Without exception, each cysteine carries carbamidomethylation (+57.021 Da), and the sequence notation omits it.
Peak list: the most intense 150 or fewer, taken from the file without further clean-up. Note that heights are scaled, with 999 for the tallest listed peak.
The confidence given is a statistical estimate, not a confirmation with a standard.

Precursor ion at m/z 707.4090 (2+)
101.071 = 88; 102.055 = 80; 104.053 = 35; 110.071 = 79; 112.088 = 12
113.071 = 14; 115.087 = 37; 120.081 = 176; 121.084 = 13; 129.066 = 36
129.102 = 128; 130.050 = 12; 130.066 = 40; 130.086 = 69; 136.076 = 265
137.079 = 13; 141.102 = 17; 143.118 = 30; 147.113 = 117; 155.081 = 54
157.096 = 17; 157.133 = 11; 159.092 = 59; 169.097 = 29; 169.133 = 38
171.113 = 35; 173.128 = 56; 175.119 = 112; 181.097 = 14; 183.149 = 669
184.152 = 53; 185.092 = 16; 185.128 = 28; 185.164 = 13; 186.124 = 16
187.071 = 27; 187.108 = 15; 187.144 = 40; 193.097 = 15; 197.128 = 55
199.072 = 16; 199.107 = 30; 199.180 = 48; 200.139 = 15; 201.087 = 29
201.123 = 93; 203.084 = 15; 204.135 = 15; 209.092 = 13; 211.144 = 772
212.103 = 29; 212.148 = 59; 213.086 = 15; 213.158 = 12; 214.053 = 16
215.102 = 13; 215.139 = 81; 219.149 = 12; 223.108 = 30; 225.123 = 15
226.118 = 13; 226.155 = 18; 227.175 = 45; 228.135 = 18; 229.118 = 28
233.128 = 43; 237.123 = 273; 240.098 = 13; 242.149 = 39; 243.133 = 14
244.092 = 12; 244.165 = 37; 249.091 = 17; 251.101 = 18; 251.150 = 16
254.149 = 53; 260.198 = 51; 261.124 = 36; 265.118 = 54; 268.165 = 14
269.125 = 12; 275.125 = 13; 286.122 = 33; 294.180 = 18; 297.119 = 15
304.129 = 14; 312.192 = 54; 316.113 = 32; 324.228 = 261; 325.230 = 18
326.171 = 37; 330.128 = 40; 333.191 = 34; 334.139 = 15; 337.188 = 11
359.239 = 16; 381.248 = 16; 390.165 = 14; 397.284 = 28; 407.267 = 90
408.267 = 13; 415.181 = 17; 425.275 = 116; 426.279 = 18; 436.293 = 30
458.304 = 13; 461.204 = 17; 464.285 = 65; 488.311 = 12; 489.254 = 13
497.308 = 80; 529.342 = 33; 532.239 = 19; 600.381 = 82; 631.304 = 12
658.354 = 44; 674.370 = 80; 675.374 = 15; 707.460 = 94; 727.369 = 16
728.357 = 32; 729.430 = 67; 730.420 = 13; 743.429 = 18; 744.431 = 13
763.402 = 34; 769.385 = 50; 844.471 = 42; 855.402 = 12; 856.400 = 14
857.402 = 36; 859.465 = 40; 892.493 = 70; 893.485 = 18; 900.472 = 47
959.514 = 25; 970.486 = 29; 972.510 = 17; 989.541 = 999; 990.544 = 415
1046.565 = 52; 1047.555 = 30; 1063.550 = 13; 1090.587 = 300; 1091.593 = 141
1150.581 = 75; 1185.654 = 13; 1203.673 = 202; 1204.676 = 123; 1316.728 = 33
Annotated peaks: immonium E (102.06); immonium R-NH3 (112.09); immonium Y (136.08); immonium Y isotope (137.08); internal-AV-CO (143.12); internal-AL-CO (157.13); internal-AV (171.11); y1 (175.12); internal-TP-H2O (181.10); a2 (183.15); a2 isotope (184.15); internal-AL (185.13); internal-LT-CO (187.14); internal-LT-H2O (197.13); internal-TP (199.11); internal-LL-CO (199.18); internal-EA (201.09); b2 (211.14); b2 isotope (212.15); internal-LT (215.14); internal-LL (227.18); internal-PY-CO (233.13); internal-AAV (242.15); internal-PY (261.12); internal-LTP-H2O (294.18); internal-LTP (312.19); b3 (324.23); b3 isotope (325.23); y3 (359.24); internal-PYE (390.17); b4-H2O (407.27); b4-H2O isotope (408.27); b4 (425.28); b4 isotope (426.28); y4 (458.30); internal-PYEA (461.20); y5 (529.34); internal-PYEAA (532.24); y6 (600.38); internal-PYEAAV (631.30); y7 (729.43); y8 (892.49); y9-NH3 (972.51); y9 (989.54); y9 isotope (990.54); y10 (1090.59); y10 isotope (1091.59); y11-H2O (1185.65); y11 (1203.67); y11 isotope (1204.68)
Ranked matches:
1. PLLTPYEAAVALR - 99%
Modified residues: none
Precursor error: +0.5 ppm
Share of listed intensity explained: 62%
Cleavages seen: 10 of 12
Protein: 2-(3-amino-3-carboxypropyl)histidine synthase subunit 1 (DPH1, Q9BZG8)
Species: Homo sapiens

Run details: In terms of species, the sample is from Homo sapiens. Sample details: material: cell line; strain: JHOS2. Digestion enzyme: trypsin. Method used for fragmentation: HCD.